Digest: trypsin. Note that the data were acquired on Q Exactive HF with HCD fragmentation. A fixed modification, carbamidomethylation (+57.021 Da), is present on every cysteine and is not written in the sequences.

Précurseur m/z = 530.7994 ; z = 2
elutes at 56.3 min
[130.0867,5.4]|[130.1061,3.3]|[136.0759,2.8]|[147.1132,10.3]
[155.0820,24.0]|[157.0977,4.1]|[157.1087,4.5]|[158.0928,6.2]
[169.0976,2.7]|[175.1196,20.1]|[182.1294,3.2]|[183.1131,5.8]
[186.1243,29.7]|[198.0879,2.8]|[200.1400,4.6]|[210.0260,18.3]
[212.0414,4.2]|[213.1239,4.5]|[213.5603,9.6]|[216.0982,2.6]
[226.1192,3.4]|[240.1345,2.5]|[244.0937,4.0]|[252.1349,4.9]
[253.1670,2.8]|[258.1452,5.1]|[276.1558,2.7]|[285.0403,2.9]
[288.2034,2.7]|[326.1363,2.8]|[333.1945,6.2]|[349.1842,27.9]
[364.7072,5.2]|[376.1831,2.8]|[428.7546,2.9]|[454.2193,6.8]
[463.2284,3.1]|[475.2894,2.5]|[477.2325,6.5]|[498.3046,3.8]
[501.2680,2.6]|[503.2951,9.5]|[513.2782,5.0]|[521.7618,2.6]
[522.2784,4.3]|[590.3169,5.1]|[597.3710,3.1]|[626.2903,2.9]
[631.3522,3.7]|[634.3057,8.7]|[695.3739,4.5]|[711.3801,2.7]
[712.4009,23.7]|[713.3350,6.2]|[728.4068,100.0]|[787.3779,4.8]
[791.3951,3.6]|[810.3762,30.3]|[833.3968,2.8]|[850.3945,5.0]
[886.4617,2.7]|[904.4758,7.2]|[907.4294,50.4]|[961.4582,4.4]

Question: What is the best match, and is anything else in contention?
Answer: RLGSSQVASR - strong, 95%

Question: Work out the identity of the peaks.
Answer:
y1-H2O	157.1087
y1-NH3	158.0928
y1	175.1196
int LGS-H2O	240.1345
b2-NH3	253.1670
int LGS	258.1452
y3	333.1945
b7++	364.7072
b5	501.2680
prec-NH3++	522.2784
b7-NH3	711.3801
b7	728.4068
y8	791.3951
b9	886.4617
y9	904.4758
Likely interfering peptide: QVDQLTNDK, charge 2, m/z 530.77; its peaks: y1 147.1132, y3 376.1831, y4 477.2325, y5 590.3169, y7 833.3968